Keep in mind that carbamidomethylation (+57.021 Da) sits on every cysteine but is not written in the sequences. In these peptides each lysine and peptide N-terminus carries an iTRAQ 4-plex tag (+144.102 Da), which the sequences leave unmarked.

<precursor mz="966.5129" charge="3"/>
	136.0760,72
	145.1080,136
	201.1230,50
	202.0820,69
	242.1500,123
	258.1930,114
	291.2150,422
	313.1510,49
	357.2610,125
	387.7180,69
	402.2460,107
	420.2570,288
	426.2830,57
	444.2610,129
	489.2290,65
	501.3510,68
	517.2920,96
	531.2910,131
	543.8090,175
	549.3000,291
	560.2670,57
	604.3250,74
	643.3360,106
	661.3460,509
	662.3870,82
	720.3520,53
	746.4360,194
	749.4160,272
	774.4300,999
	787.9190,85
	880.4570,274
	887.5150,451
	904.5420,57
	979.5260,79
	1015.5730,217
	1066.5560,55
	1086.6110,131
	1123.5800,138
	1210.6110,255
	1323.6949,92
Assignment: IVCSGLLQASSSNLISGSVMSIEEK
Match probability: 99%
Modified residues: only the fixed ones; Calculated mass: 2896.5129 Da; Backbone bonds with an ion: 20 of 24; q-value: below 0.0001; From protein: Prenylcysteine oxidase 1 (Pcyox1, Q9CQF9); Position in protein: 256-280; Species: Mus musculus; Observed mass: 2896.517 Da; Residues the ladder does not order: S10-L14
Labelled peaks: 291.22 y1, 420.26 y2, 549.30 y3, 662.39 y4, 749.42 y5, 880.46 y6, 979.53 y7, 1066.56 y8, 1123.58 y9, 1210.61 y10, 1323.69 y11, 258.19 b1, 357.26 b2, 517.29 b3, 604.33 b4, 661.35 b5, 774.43 b6, 887.52 b7, 1015.57 b8, 1086.61 b9, 402.25 y2-H2O, 531.29 y3-H2O, 643.34 b5-H2O, 746.44 a6, 201.12 internal-IS, 202.08 internal-SN, 242.15 internal-LQ, 145.11 intact tag

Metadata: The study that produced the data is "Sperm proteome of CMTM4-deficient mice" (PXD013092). Sample from Mus musculus. Sample details: material: sperm; itraq mix: Cmtm4 knockout and wild type. Cleaved with trypsin. Instrument: Q Exactive.